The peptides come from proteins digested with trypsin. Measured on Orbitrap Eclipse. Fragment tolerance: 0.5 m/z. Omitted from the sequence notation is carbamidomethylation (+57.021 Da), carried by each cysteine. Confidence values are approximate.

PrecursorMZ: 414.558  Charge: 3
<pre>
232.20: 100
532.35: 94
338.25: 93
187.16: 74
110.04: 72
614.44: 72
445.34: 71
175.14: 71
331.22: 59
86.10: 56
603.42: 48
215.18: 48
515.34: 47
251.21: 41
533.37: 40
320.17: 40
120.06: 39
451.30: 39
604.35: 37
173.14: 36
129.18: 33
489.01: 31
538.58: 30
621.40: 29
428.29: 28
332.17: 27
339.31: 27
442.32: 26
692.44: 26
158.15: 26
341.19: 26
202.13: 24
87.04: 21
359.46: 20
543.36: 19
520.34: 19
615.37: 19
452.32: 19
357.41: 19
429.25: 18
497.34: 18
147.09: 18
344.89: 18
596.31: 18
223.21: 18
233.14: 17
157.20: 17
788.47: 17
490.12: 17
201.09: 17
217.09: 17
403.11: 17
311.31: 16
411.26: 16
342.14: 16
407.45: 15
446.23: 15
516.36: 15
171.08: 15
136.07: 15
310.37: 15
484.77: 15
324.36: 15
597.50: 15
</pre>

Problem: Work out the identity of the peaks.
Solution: y1 +R at 175.14 | y2 +G at 232.20 | y3 +V at 331.22 | y4 +N at 445.34 | y4++ at 223.21 | y5 +S at 532.35 | y6 +A at 603.42 | b2 +SL at 201.09 | b3 +H at 338.25 | b4 +L at 451.30 | b6++ +ST at 320.17 | y1-H2O at 157.20 | y1-NH3 at 158.15 | y4-NH3 at 428.29 | b5-H2O at 520.34 | b6-H2O at 621.40 | b6-H2O++ at 311.31 | b7-H2O at 692.44 | a2 at 173.14 | L/I immonium at 86.10 | H immonium at 110.04 | y4 isotope at 446.23 | y5 isotope at 533.37

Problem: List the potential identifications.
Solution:
1. SLHLSTASNVGR	almost certain, 99%